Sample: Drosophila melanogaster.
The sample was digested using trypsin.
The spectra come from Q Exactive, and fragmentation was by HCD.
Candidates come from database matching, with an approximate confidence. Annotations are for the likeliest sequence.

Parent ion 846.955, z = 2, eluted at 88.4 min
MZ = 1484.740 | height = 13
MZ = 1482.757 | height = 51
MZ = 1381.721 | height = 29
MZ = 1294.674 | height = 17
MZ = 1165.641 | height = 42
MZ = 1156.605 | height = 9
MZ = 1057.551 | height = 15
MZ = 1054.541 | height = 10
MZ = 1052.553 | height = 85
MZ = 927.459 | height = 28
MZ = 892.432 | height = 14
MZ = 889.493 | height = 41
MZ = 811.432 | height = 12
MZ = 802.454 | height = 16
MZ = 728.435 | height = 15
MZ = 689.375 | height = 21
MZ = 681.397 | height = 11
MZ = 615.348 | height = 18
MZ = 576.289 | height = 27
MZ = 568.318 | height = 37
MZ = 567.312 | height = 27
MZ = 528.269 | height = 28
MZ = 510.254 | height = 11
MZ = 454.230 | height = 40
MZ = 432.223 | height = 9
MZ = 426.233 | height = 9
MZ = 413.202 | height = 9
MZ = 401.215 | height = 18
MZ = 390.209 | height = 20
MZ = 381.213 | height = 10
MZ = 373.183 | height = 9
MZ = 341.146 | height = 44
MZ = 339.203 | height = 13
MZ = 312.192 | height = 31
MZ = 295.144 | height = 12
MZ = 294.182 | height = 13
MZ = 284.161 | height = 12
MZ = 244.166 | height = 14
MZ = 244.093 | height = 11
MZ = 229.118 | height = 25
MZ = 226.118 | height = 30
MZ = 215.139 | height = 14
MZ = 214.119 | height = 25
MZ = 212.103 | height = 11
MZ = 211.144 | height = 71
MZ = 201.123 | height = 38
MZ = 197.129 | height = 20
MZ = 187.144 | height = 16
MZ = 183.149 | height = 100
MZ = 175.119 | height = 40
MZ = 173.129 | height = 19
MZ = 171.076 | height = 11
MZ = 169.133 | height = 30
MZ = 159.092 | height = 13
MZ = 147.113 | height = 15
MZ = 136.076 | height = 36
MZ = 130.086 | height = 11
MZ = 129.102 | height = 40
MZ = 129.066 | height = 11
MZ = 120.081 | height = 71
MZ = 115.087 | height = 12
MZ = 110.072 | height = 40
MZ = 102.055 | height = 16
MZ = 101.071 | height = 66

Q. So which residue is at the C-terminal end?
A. Arginine, i.e. R.

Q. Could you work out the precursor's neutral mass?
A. The expression (m/z − 1.00728) × 2 evaluates to 1691.895 Da.

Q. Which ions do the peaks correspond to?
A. 183.149 is a2, 1052.553 is y9, 211.144 is b2, 101.071 is internal GA-CO, 1482.757 is y13, 1165.641 is y10, 889.493 is y8, 175.119 is y1, 201.123 is internal SL, 136.076 is immonium Y, 312.192 is b3, 1381.721 is y12, 528.269 is b5, 576.289 is y5, 689.375 is y6, 390.209 is y4, 197.129 is internal LT-H2O, 173.129 is internal SL-CO, 1294.674 is y11, 802.454 is y7, 102.055 is immonium E, 187.144 is internal LT-CO, 215.139 is internal LT, 294.182 is b3-H2O, 159.092 is immonium W, 129.066 is internal GA, 510.254 is b5-H2O, 381.213 is b4-H2O, 373.183 is y4-NH3

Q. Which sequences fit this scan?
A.
1. PLTSEIYSLIWSGAR (prob. 99%)

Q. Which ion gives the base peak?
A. m/z 183.149 represents a2, namely the first 2 residues (PL), charge 1+, minus CO.

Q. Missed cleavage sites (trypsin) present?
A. None.